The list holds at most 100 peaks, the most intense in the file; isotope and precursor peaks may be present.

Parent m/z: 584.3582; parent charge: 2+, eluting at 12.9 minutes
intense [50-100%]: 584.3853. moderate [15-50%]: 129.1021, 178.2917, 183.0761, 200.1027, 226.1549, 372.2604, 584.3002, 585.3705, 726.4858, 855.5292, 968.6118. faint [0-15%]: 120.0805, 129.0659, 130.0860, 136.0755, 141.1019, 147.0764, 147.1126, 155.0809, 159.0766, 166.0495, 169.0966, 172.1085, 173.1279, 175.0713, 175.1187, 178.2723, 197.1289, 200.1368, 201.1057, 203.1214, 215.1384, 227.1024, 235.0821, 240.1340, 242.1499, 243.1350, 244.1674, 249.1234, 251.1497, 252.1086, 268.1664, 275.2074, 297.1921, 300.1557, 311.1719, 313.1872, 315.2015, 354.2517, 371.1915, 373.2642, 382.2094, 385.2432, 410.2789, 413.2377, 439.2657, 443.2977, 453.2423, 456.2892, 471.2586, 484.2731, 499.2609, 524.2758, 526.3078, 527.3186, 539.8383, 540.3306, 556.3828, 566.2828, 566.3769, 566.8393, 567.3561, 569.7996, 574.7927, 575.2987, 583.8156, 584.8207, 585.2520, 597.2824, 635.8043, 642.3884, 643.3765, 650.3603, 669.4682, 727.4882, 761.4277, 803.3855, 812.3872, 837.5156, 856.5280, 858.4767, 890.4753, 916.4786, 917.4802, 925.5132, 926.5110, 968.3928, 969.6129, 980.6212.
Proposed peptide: AQLEGIIAPKK (prob. 99%)
Chemical formula: C53H94N14O15; Calculated monoisotopic mass: 1166.7023 Da; Mass error: -0.4 ppm; Share of listed intensity explained: 48%; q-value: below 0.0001; Organism: Mus musculus; Measured neutral mass: 1166.702 Da
Peak identities: 129.1021 -> y1-H2O, 130.0860 -> y1-NH3, 141.1019 -> int AP-CO, 147.1126 -> y1, 169.0966 -> int AP, 172.1085 -> a2, 183.0761 -> b2-NH3, 200.1027 -> b2, 201.1057 -> b2 13C, 215.1384 -> int LE-CO, 226.1549 -> int PK, 242.1499 -> int QL, 243.1350 -> int LE, 275.2074 -> y2, 297.1921 -> int APK, 300.1557 -> int LEG, 313.1872 -> b3, 354.2517 -> y3-H2O, 371.1915 -> int QLE, 372.2604 -> y3, 373.2642 -> y3 13C, 410.2789 -> int IAPK, 413.2377 -> int LEGI, 443.2977 -> y4, 539.8383 -> y10-H2O++, 540.3306 -> y10-NH3++, 556.3828 -> y5, 669.4682 -> y6, 726.4858 -> y7, 727.4882 -> y7 13C, 837.5156 -> y8-H2O, 855.5292 -> y8, 856.5280 -> y8 13C, 968.6118 -> y9, 969.6129 -> y9 13C

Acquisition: The biological material was derived from Mus musculus. Proteolytic enzyme: trypsin. Tandem mass spectra were obtained on LTQ Orbitrap Elite by means of HCD fragmentation.